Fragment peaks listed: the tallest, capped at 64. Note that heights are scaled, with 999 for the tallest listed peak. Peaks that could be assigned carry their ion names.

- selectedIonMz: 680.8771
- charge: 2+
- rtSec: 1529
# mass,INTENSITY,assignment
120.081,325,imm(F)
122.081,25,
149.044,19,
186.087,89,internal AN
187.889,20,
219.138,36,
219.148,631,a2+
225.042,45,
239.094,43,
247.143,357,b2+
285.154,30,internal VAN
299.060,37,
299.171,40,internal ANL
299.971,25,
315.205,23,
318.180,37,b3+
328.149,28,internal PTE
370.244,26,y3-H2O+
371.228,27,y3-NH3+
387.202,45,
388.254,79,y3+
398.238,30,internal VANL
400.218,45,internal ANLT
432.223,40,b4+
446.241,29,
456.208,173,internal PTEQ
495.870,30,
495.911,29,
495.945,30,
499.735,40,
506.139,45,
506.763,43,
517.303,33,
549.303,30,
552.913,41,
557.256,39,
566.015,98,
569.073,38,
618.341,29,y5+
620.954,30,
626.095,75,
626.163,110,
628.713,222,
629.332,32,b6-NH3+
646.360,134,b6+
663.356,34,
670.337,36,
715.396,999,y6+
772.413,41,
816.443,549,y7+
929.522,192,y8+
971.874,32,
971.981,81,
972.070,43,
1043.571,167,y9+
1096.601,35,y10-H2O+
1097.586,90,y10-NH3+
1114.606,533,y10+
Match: FVANLTPTEQLK, probability 0.99
Mods: none | Formula: C62H101N15O19 | Calculated monoisotopic mass: 1359.7398 Da | Precursor mass error: -0.1 ppm | Intensity explained: 75% | Bonds covered: 7 of 11 | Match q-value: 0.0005 | Organism: Spironucleus salmonicida

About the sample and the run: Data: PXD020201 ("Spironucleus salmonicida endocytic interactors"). The origin of the sample is Spironucleus salmonicida. Recorded for this sample: extract: native anti-HA co-immunoprecipitation eluate. Protein cleavage by trypsin. The spectra were recorded on Orbitrap Fusion Lumos.